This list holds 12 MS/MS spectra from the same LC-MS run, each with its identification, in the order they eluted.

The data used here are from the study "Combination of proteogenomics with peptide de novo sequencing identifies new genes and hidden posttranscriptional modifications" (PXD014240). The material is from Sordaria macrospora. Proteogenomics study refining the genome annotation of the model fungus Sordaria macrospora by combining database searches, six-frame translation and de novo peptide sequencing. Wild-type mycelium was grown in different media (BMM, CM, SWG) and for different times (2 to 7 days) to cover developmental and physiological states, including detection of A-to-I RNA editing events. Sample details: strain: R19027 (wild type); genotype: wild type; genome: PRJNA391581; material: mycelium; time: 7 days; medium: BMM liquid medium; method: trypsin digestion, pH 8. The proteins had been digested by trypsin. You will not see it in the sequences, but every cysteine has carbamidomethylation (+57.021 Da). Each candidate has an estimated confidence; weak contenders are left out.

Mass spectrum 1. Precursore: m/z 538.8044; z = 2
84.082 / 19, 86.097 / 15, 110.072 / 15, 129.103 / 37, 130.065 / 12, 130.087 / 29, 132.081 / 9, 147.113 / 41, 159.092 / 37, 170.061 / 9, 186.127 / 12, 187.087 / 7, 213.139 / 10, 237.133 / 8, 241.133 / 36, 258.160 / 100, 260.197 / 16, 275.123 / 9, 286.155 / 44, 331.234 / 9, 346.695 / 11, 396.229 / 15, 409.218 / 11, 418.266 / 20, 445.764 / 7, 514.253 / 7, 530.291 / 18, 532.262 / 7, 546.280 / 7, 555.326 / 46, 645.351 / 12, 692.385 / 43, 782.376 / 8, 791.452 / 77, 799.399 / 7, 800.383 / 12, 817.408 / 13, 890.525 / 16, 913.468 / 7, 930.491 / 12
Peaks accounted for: {"147.113": "y1 +K", "260.197": "y2 +L", "331.234": "y3 +A", "418.266": "y4 +S", "555.326": "y5 +H", "692.385": "y6 +H", "346.695": "y6^2+", "791.452": "y7 +V", "396.229": "y7^2+", "890.525": "y8 +V", "445.764": "y8^2+", "286.155": "b2 +WV", "817.408": "b7", "930.491": "b8 +L", "129.103": "y1-H2O", "130.087": "y1-NH3", "799.399": "b7-H2O", "258.160": "a2", "530.291": "p-NH3^2+", "237.133": "int. VH", "275.123": "int. HH", "409.218": "int. HSAL", "84.082": "immonium K-NH3", "86.097": "immonium L/I", "110.072": "immonium H", "159.092": "immonium W"}
Peptide call: WVVHHSALK (very strong, 99%)
Modifications: none | Chemical formula: C51H77N15O11 | Calculated mass: 1075.5927 Da | Share of listed intensity explained: 81% | Bonds covered: 8 of 8 | Protein match: NADP-dependent oxidoreductase domain-containing protein (SMACR_09251, A0A8S8ZJJ8)

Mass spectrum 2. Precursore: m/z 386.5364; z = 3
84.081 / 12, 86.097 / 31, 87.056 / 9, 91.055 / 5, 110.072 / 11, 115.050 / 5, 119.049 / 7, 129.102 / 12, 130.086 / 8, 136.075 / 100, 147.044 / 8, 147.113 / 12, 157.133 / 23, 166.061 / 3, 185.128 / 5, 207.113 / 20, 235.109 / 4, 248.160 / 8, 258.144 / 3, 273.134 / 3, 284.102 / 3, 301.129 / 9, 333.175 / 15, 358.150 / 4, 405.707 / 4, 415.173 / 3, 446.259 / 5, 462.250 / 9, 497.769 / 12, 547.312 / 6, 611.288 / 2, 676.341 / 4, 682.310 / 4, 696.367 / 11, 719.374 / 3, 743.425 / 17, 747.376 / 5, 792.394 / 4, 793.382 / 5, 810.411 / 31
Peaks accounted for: {"147.113": "y1 +K", "333.175": "y3 +GE", "446.259": "y4 +I", "547.312": "y5 +T", "743.425": "y7 +PV", "115.050": "b2 +GG", "415.173": "b4 +YH", "611.288": "b6 +PV", "129.102": "y1-H2O", "130.086": "y1-NH3", "258.144": "y2-H2O", "87.056": "a2", "273.134": "int. YH-CO", "301.129": "int. YH", "358.150": "int. GYH", "84.081": "immonium K-NH3", "86.097": "immonium L/I", "110.072": "immonium H", "136.075": "immonium Y"}
Peptide call: GGYHPVTIGEK (very strong, 99%)
Modifications: none | Chemical formula: C52H80N14O16 | Calculated mass: 1156.5877 Da | Share of listed intensity explained: 60% | Bonds covered: 6 of 10 | Protein match: non-specific serine/threonine protein kinase (SMACR_01589, A0A8S8ZWW1)

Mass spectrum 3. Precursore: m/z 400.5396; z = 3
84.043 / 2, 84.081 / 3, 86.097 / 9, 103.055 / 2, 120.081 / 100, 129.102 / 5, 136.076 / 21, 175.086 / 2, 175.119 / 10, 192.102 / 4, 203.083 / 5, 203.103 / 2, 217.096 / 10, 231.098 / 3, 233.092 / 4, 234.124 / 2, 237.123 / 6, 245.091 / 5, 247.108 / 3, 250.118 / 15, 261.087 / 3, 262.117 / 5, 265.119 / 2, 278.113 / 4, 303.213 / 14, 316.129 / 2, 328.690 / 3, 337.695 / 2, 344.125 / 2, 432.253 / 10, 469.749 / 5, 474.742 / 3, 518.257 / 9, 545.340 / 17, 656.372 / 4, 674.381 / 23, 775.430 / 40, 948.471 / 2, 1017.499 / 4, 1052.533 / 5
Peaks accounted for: {"175.119": "y1 +R", "303.213": "y2 +K", "432.253": "y3 +E", "545.340": "y4 +L", "674.381": "y5 +E", "337.695": "y5^2+", "775.430": "y6 +T", "469.749": "y7^2+ +Y", "1052.533": "y8 +N", "262.117": "b2 +FN", "656.372": "y5-H2O", "328.690": "y5-H2O^2+", "518.257": "y8-NH3^2+", "245.091": "b2-NH3", "234.124": "a2", "203.103": "int. TE-CO", "231.098": "int. TE", "237.123": "int. YT-CO", "247.108": "int. YT-H2O", "250.118": "int. NY-CO", "265.119": "int. YT", "278.113": "int. NY", "84.043": "immonium E-H2O", "84.081": "immonium K-NH3", "86.097": "immonium L/I", "120.081": "immonium F", "136.076": "immonium Y"}
Peptide call: FNYTELEKR (very strong, 99%)
Modifications: none | Chemical formula: C54H82N14O17 | Calculated mass: 1198.5982 Da | Share of listed intensity explained: 87% | Bonds covered: 8 of 8 | Protein match: UBC core domain-containing protein (SMACR_04345, A0A8S9A0L8)

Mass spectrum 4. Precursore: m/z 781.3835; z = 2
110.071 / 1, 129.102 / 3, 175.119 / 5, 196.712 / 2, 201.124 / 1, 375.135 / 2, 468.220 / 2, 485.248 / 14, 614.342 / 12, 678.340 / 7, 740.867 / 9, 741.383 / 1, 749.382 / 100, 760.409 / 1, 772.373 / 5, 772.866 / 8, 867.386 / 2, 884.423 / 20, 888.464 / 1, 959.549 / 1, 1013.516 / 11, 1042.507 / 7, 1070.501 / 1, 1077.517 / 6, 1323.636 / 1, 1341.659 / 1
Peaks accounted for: {"175.119": "y1 +R", "678.340": "y5", "1077.517": "y9", "485.248": "b4", "884.423": "b8", "1070.501": "b9 +W", "614.342": "y5-CH4SO", "1013.516": "y9-CH4SO", "1341.659": "y12-CH4SO", "468.220": "b4-NH3", "1323.636": "b12-CH4SO", "1042.507": "a9", "749.382": "p-CH4SO^2+", "772.373": "p-H2O^2+", "772.866": "p-NH3^2+"}
Peptide call: RVNDVANDWM[+15.9949]AVR (strong, 90%)
Modifications: oxidation on M10 | Chemical formula: C65H104N22O21S | Calculated mass: 1560.7467 Da | Share of listed intensity explained: 89% | Bonds covered: 4 of 12 | Protein match: Threonine synthase (SMACR_08873, A0A8S8ZFR0)

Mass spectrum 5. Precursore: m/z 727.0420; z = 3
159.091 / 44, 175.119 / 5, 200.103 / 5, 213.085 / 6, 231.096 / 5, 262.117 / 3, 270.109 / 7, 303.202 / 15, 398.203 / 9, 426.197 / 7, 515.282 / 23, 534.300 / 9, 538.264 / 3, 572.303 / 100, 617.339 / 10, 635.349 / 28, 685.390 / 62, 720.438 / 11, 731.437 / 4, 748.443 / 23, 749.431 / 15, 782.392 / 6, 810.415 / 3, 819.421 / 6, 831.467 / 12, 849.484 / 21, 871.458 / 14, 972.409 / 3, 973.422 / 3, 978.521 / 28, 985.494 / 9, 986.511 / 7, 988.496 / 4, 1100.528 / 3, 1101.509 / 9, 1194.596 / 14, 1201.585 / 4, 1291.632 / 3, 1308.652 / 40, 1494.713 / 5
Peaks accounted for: {"303.202": "y3 +GVK", "515.282": "y5 +PD", "572.303": "y6 +G", "685.390": "y7 +I", "871.458": "y8 +W", "985.494": "y9 +N", "1100.528": "y10 +D", "1201.585": "y11 +T", "534.300": "b4", "635.349": "b5 +T", "748.443": "b6 +L", "849.484": "b7 +T", "978.521": "b8 +E", "1194.596": "b10 +TD", "1308.652": "b11 +N", "1494.713": "b12 +W", "617.339": "b5-H2O", "831.467": "b7-H2O", "1291.632": "b11-NH3", "720.438": "a6", "213.085": "int. PD", "231.096": "int. TE", "270.109": "int. GPD", "159.091": "immonium W"}
Peptide call: RYTLTLTETDNWIGPDGVK (very strong, 99%)
Modifications: none | Chemical formula: C97H151N25O32 | Calculated mass: 2178.0957 Da | Share of listed intensity explained: 84% | Bonds covered: 12 of 18 | Protein match: laccase (SMACR_06098, A0A8S8ZT16)

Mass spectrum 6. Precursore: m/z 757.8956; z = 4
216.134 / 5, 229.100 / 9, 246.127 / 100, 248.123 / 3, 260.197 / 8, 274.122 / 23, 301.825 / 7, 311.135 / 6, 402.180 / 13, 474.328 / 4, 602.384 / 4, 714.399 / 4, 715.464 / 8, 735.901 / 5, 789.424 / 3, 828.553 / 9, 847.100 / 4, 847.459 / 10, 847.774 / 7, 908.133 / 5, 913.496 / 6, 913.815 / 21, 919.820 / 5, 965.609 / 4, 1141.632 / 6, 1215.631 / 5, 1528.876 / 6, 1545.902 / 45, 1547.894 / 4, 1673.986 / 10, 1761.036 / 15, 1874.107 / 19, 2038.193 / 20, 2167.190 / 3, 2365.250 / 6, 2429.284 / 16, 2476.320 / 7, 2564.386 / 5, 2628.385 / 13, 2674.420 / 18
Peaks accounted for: {"260.197": "y2 +LK", "474.328": "y4 +TI", "602.384": "y5 +Q", "715.464": "y6 +I", "828.553": "y7 +L", "965.609": "y8 +H", "1545.902": "y13", "1673.986": "y14 +K", "1761.036": "y15 +S", "1874.107": "y16 +L", "274.122": "b2 +CI", "402.180": "b3 +Q", "1528.876": "y13-NH3", "246.127": "a2", "216.134": "int. SK"}
Peptide call: CIQAQM[+15.9949]DEYLSKPLQQNHLIQTILK (very strong, 99%)
Modifications: oxidation on M6 | Chemical formula: C132H218N36O41S2 | Calculated mass: 3027.5522 Da | Share of listed intensity explained: 58% | Bonds covered: 12 of 24 | Protein match: histidine kinase (SMACR_00616, A0A8S8ZHC5)

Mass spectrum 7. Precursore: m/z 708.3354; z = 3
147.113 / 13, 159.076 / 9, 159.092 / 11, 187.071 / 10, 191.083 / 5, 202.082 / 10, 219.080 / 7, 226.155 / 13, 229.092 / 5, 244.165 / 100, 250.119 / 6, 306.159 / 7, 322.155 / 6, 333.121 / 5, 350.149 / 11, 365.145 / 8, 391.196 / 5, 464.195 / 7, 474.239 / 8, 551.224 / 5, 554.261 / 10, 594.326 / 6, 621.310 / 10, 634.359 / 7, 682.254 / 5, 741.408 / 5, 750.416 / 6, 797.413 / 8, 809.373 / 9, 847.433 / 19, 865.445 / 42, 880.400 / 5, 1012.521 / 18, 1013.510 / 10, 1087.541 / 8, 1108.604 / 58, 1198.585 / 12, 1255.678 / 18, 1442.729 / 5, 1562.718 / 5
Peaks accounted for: {"147.113": "y1 +K", "244.165": "y2 +P", "634.359": "y5 +FKD", "797.413": "y6 +Y", "1108.604": "y9 +PTL", "1255.678": "y10 +F", "187.071": "b2 +AD", "682.254": "b6", "226.155": "y2-H2O", "159.076": "a2", "191.083": "int. MS-CO", "202.082": "int. SN", "219.080": "int. MS", "322.155": "int. YW-CO", "333.121": "int. MSN", "350.149": "int. YW", "365.145": "int. SNY", "391.196": "int. FKD", "464.195": "int. NYW", "551.224": "int. SNYW", "554.261": "int. YFKD", "750.416": "int. PTLYFK", "159.092": "immonium W"}
Peptide call: ADMSNYWFPTLYFKDPK (very strong, 99%)
Modifications: none | Chemical formula: C102H139N21O27S | Calculated mass: 2121.9870 Da | Share of listed intensity explained: 65% | Bonds covered: 8 of 16 | Protein match: WSC domain-containing protein (SMACR_06718, A0A8S8ZFI5)

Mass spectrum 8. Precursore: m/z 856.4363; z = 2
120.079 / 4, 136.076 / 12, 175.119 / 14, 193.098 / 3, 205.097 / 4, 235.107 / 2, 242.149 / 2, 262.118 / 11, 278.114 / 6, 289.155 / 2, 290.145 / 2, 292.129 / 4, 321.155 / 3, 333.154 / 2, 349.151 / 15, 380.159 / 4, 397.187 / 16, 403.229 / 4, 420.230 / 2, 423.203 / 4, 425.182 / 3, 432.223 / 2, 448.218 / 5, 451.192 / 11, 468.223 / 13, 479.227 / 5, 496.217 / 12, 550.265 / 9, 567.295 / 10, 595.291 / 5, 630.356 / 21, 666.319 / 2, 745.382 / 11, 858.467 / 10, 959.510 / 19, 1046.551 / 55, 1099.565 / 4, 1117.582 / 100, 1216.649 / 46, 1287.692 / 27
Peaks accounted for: {"175.119": "y1 +R", "290.145": "y2 +D", "403.229": "y3 +L", "630.356": "y5 +NI", "745.382": "y6 +D", "858.467": "y7 +I", "959.510": "y8 +T", "1046.551": "y9 +S", "1117.582": "y10 +A", "1216.649": "y11 +V", "1287.692": "y12 +A", "205.097": "b2 +FG", "262.118": "b3 +G", "425.182": "b4 +Y", "496.217": "b5 +A", "595.291": "b6 +V", "666.319": "b7 +A", "1099.565": "y10-H2O", "397.187": "a4", "468.223": "a5", "567.295": "a6", "235.107": "int. YA", "242.149": "int. AVA", "278.114": "int. GGY", "292.129": "int. GYA", "349.151": "int. GGYA", "120.079": "immonium F", "136.076": "immonium Y"}
Peptide call: FGGYAVASTIDNILDR (very strong, 99%)
Modifications: none | Chemical formula: C76H118N20O25 | Calculated mass: 1710.8577 Da | Share of listed intensity explained: 89% | Bonds covered: 13 of 15 | Protein match: Uncharacterized protein (SMACR_06020, A0A8S8ZFK3)

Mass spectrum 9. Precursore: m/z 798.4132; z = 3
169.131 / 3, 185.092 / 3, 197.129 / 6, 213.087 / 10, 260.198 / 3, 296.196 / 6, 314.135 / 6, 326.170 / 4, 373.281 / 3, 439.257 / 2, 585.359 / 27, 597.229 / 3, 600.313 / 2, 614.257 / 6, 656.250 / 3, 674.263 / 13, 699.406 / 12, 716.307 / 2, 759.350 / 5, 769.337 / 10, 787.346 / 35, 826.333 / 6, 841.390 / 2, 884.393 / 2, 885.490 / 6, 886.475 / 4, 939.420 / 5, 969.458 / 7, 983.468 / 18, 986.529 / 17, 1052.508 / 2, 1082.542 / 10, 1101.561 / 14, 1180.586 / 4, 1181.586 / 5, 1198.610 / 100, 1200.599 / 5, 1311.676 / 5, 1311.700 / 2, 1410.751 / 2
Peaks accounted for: {"260.198": "y2 +LK", "373.281": "y3 +I", "585.359": "y5 +PD", "699.406": "y6 +N", "885.490": "y7 +W", "986.529": "y8 +T", "1101.561": "y9 +D", "1198.610": "y10 +P", "1311.700": "y11 +I", "1410.751": "y12 +V", "674.263": "b7", "787.346": "b8 +I", "884.393": "b9 +P", "983.468": "b10 +V", "1082.542": "b11 +V", "1180.586": "y10-H2O", "1181.586": "y10-NH3", "656.250": "b7-H2O", "769.337": "b8-H2O", "759.350": "a8", "185.092": "int. PD-CO", "197.129": "int. PV", "213.087": "int. PD", "296.196": "int. PVV", "314.135": "int. PDT", "326.170": "int. DIP", "439.257": "int. PDIL", "614.257": "int. PDTWN"}
Peptide call: AAEGETDIPVVIPDTWNPDILK (very strong, 99%)
Modifications: none | Chemical formula: C108H169N25O36 | Calculated mass: 2392.2162 Da | Share of listed intensity explained: 88% | Bonds covered: 13 of 21 | Protein match: methionine--tRNA ligase (SMACR_05195, A0A8S8ZUZ7)

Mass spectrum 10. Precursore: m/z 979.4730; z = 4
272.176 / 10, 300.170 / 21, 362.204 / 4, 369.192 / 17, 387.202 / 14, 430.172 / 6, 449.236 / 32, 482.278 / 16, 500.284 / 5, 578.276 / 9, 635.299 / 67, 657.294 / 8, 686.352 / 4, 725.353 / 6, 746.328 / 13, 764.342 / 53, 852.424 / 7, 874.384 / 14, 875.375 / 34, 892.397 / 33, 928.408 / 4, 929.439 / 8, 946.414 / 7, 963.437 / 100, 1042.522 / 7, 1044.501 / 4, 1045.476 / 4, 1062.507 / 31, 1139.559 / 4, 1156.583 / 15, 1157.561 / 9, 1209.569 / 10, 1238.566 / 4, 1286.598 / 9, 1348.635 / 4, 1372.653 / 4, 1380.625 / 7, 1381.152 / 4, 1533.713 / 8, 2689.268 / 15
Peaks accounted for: {"362.204": "y3 +QSK", "449.236": "y4 +S", "578.276": "y5 +E", "635.299": "y6 +G", "764.342": "y7 +E", "892.397": "y8 +Q", "963.437": "y9 +A", "1062.507": "y10 +V", "1209.569": "y11 +F", "300.170": "b2 +LW", "387.202": "b3 +S", "500.284": "b4 +I", "929.439": "b7 +WQD", "1042.522": "b8 +L", "1156.583": "b9 +N", "746.328": "y7-H2O", "874.384": "y8-H2O", "875.375": "y8-NH3", "946.414": "y9-NH3", "1044.501": "y10-H2O", "1045.476": "y10-NH3", "1380.625": "y13-NH3", "369.192": "b3-H2O", "482.278": "b4-H2O", "1139.559": "b9-NH3", "2689.268": "b23-NH3", "272.176": "a2", "430.172": "int. WQD"}
Peptide call: LWSIWQDLNPTSFM[+15.9949]TPRPAPYSTFVAQEGESQSK (strong, 90%)
Modifications: oxidation on M14 | Chemical formula: C177H260N44O55S | Calculated mass: 3913.8621 Da | Share of listed intensity explained: 89% | Bonds covered: 15 of 33 | Protein match: tyrosinase (SMACR_01459, A0A8S8ZTB1)

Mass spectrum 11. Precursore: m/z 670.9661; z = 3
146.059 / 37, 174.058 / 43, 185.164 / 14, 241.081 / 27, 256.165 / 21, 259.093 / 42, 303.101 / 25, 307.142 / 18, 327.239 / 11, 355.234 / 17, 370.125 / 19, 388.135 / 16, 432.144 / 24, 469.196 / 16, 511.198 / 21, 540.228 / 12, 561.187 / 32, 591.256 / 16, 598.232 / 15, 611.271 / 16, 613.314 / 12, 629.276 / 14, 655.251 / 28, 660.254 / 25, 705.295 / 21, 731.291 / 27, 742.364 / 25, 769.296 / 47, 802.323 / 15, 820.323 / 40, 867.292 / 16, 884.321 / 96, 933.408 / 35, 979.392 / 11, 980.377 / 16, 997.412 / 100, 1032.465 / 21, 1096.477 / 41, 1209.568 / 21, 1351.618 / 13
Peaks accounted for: {"307.142": "y2 +CK", "511.198": "y4 +GM[+15.9949]", "598.232": "y5 +S", "655.251": "y6 +G", "769.296": "y7 +N", "884.321": "y8 +D", "997.412": "y9 +I", "1096.477": "y10 +V", "1209.568": "y11 +L", "1351.618": "y13 +AA", "174.058": "b1 +[+42.0106]-M", "303.101": "b2 +E", "432.144": "b3 +E", "561.187": "b4 +E", "660.254": "b5 +V", "731.291": "b6 +A", "802.323": "b7 +A", "591.256": "y6-CH4SO", "705.295": "y7-CH4SO", "820.323": "y8-CH4SO", "867.292": "y8-NH3", "933.408": "y9-CH4SO", "979.392": "y9-H2O", "980.377": "y9-NH3", "540.228": "y10-NH3^2+", "241.081": "int. EE-H2O", "256.165": "int. AAL", "259.093": "int. EE", "355.234": "int. VAAL", "370.125": "int. EEE-H2O", "388.135": "int. EEE"}
Peptide call: [+42.0106]-MEEEVAALVIDNGSGM[+15.9949]CK (very strong, 99%)
Modifications: acetylation on the N-terminus and oxidation on M16 | Chemical formula: C81H135N21O32S3 | Calculated mass: 2009.8744 Da | Share of listed intensity explained: 84% | Bonds covered: 15 of 17 | Protein match: Actin (SMACR_04416, A0A8S8ZT67)

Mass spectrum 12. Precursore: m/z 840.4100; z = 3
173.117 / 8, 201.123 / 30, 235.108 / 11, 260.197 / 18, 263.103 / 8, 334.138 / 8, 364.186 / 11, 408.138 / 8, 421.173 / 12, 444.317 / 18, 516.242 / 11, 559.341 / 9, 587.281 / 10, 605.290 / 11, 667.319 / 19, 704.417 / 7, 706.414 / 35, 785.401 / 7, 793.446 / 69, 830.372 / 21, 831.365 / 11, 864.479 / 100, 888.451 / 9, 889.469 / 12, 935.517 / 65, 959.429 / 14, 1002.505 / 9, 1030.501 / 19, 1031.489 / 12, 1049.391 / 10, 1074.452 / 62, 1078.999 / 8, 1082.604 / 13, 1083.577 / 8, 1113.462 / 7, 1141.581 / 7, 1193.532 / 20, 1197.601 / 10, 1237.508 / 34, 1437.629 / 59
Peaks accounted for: {"260.197": "y2 +IK", "444.317": "y4 +AL", "559.341": "y5 +D", "706.414": "y6 +F", "793.446": "y7 +S", "864.479": "y8 +A", "935.517": "y9 +A", "1197.601": "y11 +DF", "201.123": "b2 +SL", "364.186": "b3 +Y", "1030.501": "b9", "1437.629": "b12 +YED", "1002.505": "a9", "235.108": "int. SF", "263.103": "int. DF", "334.138": "int. DFA", "408.138": "int. YED", "421.173": "int. ASFD", "667.319": "int. PFHDGL"}
Peptide call: SLYPFHDGLYEDFAASFDALIK (very strong, 99%)
Modifications: none | Chemical formula: C120H167N25O35 | Calculated mass: 2518.2056 Da | Share of listed intensity explained: 63% | Bonds covered: 12 of 21 | Protein match: Pigment biosynthesis protein Ayg1 (SMACR_06814, A0A8S8ZN73)